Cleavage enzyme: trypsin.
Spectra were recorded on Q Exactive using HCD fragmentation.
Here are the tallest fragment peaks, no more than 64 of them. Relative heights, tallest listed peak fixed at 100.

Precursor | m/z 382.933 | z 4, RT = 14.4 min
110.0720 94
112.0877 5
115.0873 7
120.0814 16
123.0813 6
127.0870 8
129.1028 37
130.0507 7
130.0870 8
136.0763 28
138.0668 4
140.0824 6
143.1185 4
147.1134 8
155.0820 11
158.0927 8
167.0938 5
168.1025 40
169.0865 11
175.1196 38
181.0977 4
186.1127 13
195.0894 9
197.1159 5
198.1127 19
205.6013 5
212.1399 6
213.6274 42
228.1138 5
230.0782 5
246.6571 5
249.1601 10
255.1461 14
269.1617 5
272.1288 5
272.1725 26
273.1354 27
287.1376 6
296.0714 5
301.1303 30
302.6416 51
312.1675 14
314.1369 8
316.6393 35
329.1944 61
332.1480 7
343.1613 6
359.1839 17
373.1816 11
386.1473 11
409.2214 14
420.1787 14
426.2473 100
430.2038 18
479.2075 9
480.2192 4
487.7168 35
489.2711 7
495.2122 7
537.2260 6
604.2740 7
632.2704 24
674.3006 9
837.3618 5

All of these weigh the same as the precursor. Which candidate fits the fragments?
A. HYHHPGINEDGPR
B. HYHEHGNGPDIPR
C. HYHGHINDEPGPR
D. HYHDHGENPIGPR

The answer is C.

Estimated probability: 99%
Peak annotations:
- 426.2473: y4
- 110.0720: Imm-H
- 329.1944: y3
- 213.6274: y4^2
- 175.1196: y1
- 487.7168: b8^2
- 316.6393: b5^2
- 301.1303: b2
- 136.0763: Imm-Y
- 273.1354: a2
- 272.1725: y2
- 632.2704: b5
- 430.2038: b7^2
- 255.1461: y2-17
- 420.1787: b3-18
- 409.2214: y4-17
- 312.1675: y3-17
- 373.1816: b6^2
- 155.0820: internal PG
- 479.2075: b8-17^2
- 195.0894: internal HG
- 127.0870: internal PG-28
- 158.0927: y1-17
- 332.1480: internal HGH
- 604.2740: a5
- 495.2122: b4
- 287.1376: b7^3
- 343.1613: internal IND
- 167.0938: internal HG-28
- 112.0877: Imm-R-17
- 230.0782: internal ND
- 480.2192: internal HIND